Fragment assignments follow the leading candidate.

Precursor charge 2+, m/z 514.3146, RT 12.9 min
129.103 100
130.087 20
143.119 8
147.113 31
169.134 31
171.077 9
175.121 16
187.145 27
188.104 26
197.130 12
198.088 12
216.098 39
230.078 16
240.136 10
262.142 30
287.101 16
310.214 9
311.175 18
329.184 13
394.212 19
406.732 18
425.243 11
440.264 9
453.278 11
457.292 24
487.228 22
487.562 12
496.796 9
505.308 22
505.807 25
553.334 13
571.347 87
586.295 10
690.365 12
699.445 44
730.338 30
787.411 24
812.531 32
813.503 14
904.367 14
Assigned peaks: 147.113 = y1; 262.142 = y2; 571.347 = y5; 699.445 = y6; 812.531 = y7; 457.292 = y8^2; 216.098 = b2; 329.184 = b3; 129.103 = y1-H2O; 130.087 = y1-NH3; 553.334 = y5-H2O; 198.088 = b2-H2O; 311.175 = b3-H2O; 188.104 = a2; 505.308 = precursor-H2O^2; 505.807 = precursor-NH3^2; 310.214 = int PLV; 425.243 = int PLVD
What it could be:
* NTIKPLVDK, probability 0.99
Modified residues: none
Chemical formula: C46H82N12O14
Matched intensity: 61%
Cleavages seen: 6 of 8
Source protein: Adenosylhomocysteinase (ahcY, A0A4P6HHK5)
Precursor neutral mass: 1026.615 Da

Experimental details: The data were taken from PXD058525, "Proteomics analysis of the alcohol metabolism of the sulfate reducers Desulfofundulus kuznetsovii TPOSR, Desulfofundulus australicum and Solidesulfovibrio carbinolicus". Proteins were proteolysed with trypsin. Setup: Orbitrap Exploris 480, HCD.